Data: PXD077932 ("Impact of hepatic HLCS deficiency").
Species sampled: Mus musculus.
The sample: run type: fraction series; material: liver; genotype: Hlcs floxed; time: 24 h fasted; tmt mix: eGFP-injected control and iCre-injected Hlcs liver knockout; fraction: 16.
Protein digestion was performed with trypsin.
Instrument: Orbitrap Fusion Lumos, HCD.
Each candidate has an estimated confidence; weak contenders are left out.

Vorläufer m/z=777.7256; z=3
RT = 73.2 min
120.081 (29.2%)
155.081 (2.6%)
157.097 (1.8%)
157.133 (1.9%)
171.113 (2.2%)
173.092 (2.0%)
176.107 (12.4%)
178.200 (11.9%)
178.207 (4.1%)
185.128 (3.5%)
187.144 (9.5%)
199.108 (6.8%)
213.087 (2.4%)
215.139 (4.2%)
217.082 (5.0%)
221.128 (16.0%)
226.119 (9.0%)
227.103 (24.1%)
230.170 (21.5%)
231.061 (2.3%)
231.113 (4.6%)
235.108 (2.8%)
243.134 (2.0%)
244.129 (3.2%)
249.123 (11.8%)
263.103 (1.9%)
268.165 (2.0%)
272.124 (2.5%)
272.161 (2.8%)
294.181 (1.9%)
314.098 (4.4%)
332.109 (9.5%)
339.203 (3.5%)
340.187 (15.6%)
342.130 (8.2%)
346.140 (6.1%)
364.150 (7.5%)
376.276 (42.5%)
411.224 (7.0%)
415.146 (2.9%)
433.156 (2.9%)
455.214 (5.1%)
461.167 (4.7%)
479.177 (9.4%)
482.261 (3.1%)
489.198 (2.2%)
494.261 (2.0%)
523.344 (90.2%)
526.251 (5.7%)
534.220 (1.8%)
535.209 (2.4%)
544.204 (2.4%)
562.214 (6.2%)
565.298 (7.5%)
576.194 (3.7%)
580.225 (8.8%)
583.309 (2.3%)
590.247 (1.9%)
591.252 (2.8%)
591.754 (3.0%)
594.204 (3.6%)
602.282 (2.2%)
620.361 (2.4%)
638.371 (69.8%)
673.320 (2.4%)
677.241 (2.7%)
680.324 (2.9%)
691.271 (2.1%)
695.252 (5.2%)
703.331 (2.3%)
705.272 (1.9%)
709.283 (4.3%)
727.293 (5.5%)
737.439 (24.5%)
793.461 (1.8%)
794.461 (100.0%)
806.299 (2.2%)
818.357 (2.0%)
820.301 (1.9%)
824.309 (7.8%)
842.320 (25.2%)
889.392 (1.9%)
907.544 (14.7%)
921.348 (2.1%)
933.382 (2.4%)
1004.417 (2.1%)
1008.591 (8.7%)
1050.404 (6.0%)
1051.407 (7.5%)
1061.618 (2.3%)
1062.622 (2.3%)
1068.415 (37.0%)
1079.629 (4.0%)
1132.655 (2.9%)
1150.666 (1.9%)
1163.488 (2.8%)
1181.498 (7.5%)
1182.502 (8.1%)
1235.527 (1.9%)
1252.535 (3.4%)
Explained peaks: imm. F = 120.081, internal-AT-H2O = 155.081, internal-GV = 157.097, internal-LA-CO = 157.133, internal-IG = 171.113, internal-AT = 173.092, internal-LA = 185.128, internal-TI-CO = 187.144, internal-PE-CO = 199.108, internal-DP = 213.087, internal-TI = 215.139, internal-TD = 217.082, a2+ = 221.128, internal-AAT-H2O = 226.119, internal-PE = 227.103, whole tag = 230.170, internal-DD = 231.061, b2-H2O+ = 231.113, internal-FD-CO = 235.108, internal-EL = 243.134, internal-AAT = 244.129, b2+ = 249.123, internal-FD = 263.103, internal-GVD = 272.124, internal-TIG = 272.161, internal-TDD-H2O = 314.098, internal-TDD = 332.109, internal-PEL = 340.187, internal-DPE = 342.130, b3-H2O+ = 346.140, b3+ = 364.150, y1+ = 376.276, internal-PELA = 411.224, internal-TDDT = 433.156, internal-DPEL = 455.214, b4-H2O+ = 461.167, b4+ = 479.177, internal-PELAA = 482.261, internal-FDPE = 489.198, y2+ = 523.344, b5-H2O+ = 562.214, b5+ = 580.225, internal-PELAAT = 583.309, y3-H2O+ = 620.361, y3+ = 638.371, b6-H2O+ = 709.283, b6+ = 727.293, y4+ = 737.439, y5+ = 794.461, b7-H2O+ = 824.309, b7+ = 842.320, y6+ = 907.544, y7+ = 1008.591, b9-H2O+ = 1050.404, b9-H2O+ isotope = 1051.407, y8-H2O+ = 1061.618, y8-H2O+ isotope = 1062.622, b9+ = 1068.415, y8+ = 1079.629, y9-H2O+ = 1132.655, y9+ = 1150.666, b10-H2O+ = 1163.488, b10+ = 1181.498, b10+ isotope = 1182.502, b11+ = 1252.535
Putative IDs:
  FTDDTFDPELAATIGVDFK(tmt): very strong, 99%
Formula: C104[13C]4H160N21[15N]O35; Calculated monoisotopic mass: 2330.1521 Da; Precursor mass error: +1.2 ppm; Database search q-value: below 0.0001; From protein: Ras-related protein Rab-18 (Rab18, P35293); Position in protein: 28-46; Observed mass: 2330.155 Da; Residues the ladder does not order: F1-T2, P8-E9